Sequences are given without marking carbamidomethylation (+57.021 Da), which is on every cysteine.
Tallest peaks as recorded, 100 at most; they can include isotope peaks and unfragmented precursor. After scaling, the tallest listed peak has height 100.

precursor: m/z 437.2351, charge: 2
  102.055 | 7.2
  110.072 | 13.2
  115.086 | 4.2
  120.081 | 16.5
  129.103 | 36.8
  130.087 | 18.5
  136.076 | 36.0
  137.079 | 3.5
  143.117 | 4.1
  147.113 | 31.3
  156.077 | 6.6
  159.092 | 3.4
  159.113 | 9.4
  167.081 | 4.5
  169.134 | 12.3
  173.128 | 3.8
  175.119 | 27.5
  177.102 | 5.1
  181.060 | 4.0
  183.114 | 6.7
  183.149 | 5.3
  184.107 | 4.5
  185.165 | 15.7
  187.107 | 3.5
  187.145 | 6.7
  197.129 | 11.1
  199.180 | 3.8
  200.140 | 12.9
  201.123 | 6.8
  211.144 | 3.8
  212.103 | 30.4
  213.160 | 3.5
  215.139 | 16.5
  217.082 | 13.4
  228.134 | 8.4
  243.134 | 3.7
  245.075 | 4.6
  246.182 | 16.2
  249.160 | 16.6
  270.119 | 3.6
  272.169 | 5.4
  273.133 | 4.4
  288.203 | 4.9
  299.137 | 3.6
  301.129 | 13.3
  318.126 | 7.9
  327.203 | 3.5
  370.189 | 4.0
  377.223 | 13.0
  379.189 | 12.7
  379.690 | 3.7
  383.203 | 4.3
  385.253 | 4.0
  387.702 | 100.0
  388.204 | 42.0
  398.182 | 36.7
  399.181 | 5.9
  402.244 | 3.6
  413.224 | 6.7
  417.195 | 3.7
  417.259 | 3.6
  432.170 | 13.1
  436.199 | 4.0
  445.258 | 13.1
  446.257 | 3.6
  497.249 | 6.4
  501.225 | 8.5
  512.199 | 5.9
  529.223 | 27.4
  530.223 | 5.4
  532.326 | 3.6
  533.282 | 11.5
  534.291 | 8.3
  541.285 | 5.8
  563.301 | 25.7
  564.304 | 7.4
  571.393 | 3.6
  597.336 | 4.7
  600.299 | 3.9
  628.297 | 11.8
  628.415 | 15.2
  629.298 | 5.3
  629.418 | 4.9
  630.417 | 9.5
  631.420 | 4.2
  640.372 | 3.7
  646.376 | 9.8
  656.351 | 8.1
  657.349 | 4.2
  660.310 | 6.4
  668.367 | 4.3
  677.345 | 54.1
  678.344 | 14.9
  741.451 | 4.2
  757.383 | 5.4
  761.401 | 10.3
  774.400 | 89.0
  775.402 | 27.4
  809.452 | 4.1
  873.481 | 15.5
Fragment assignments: y1 +K (147.113), y2 +V (246.182), y3 +M (377.223), y4 +W (563.301), y5 +N (677.345), y6 +P (774.400), y6^2 (387.702), b2 +VP (197.129), b4 +NW (497.249), b5 +M (628.297), y1-H2O (129.103), y1-NH3 (130.087), y6-NH3^2 (379.189), a2 (169.134), a5 (600.299), int(PNW) (398.182), int(WMV) (417.195), int(NWM) (432.170), int(PNWM) (529.223), immonium W (159.092), y6-NH3^2 M+1 (379.690), y6^2 M+1 (388.204), int(PNWM) M+1 (530.223), y4 M+1 (564.304), b5 M+1 (629.298), y5 M+1 (678.344), y6 M+1 (775.402)
Top candidate: VPNWMVK
Confidence: high, 99%
Formula: C41H64N10O9S
Calculated mass: 872.4578 Da
Share of listed intensity explained: 52%
Bonds covered: 6 of 6
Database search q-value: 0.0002
Taxon: Vibrio cholerae

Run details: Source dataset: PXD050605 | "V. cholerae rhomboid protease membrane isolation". Source organism: Vibrio cholerae O1 biovar El Tor str. N16961. Sample details: strain: N16961; material: membrane fraction; fraction: gel band 10. Proteins were proteolysed with trypsin. Instrument used: Orbitrap Fusion Lumos.